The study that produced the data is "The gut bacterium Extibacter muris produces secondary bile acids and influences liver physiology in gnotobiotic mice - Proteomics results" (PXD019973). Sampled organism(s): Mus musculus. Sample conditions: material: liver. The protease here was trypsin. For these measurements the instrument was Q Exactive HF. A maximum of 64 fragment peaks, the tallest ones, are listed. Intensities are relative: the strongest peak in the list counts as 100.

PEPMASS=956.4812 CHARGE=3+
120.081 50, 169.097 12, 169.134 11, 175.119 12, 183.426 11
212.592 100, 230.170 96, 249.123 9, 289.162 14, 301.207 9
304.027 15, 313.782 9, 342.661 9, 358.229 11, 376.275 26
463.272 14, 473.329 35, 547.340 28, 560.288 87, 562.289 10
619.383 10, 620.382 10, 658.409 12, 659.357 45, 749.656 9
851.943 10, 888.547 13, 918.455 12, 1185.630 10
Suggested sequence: (tmt)-AGSN(deam)VMQTFTFYASEDK(tmt)LENR, 90%
Modifications: a TMT 6/10/11-plex tag on the N-terminus, deamidation on N4 and a TMT 6/10/11-plex tag on K17; Molecular formula: C120[13C]8H197N29[15N]2O41S; Precursor error: +0.2 ppm; Intensity explained: 50%; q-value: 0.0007; Observed mass: 2866.422 Da
What each peak is: 120.081 is imm(F); 175.119 is y1; 230.170 is whole tag; 289.162 is y2; 301.207 is b1; 358.229 is b2; 560.288 is b4; 659.357 is b5; 888.547 is y5; 918.455 is b7